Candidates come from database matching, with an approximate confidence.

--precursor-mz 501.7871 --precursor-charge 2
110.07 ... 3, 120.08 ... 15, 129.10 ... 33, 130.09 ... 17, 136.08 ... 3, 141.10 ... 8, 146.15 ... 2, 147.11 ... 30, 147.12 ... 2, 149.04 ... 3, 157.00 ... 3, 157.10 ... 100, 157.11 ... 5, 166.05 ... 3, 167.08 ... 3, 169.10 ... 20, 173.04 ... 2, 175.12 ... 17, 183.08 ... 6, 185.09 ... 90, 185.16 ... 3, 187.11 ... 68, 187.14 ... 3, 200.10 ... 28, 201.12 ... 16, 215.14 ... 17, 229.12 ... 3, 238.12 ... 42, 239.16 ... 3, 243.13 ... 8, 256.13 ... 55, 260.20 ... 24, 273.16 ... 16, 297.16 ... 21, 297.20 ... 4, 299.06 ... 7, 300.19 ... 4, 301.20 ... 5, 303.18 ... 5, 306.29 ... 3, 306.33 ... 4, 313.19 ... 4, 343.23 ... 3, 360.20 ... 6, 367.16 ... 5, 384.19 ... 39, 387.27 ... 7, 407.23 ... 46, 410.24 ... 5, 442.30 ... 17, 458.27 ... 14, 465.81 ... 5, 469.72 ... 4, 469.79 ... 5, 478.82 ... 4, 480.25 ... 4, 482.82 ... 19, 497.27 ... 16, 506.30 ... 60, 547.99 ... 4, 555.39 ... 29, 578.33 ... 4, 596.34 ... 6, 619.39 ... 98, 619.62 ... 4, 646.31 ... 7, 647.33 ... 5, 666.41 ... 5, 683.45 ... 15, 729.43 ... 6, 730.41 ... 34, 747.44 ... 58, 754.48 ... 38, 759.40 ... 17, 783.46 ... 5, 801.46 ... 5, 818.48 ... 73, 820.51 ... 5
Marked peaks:
  147.11 y1
  260.20 y2
  407.23 y3
  506.30 y4
  619.39 y5
  747.44 y6
  818.48 y7
  458.27 y8++
  185.09 b2
  256.13 b3
  384.19 b4
  497.27 b5
  596.34 b6
  129.10 y1-H2O
  130.09 y1-NH3
  343.23 y3-CH4SO
  442.30 y4-CH4SO
  555.39 y5-CH4SO
  730.41 y6-NH3
  754.48 y7-CH4SO
  801.46 y7-NH3
  167.08 b2-H2O
  238.12 b3-H2O
  367.16 b4-NH3
  480.25 b5-NH3
  578.33 b6-H2O
  157.10 a2
  469.79 precursor-CH4SO++
  141.10 internal-PA-CO
  169.10 internal-PA
  200.10 internal-AQ
  297.16 internal-PAQ
  313.19 internal-AQL
  360.20 internal-LVM[Oxidation]
  410.24 internal-PAQL
Plausible peptides: {"SPAQLVM[Oxidation]LK": "secure"}
Modified residues: oxidation on M7
Formula: C44H79N11O13S
Monoisotopic mass: 1001.5580 Da
Error: +1.7 ppm
From protein: Leucine-rich repeat-containing protein 31 (LRRC31, Q6UY01)
Position in protein: 302-310
Order taken from the database: none

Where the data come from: This one is from Homo sapiens. Ion dissociation was performed by HCD.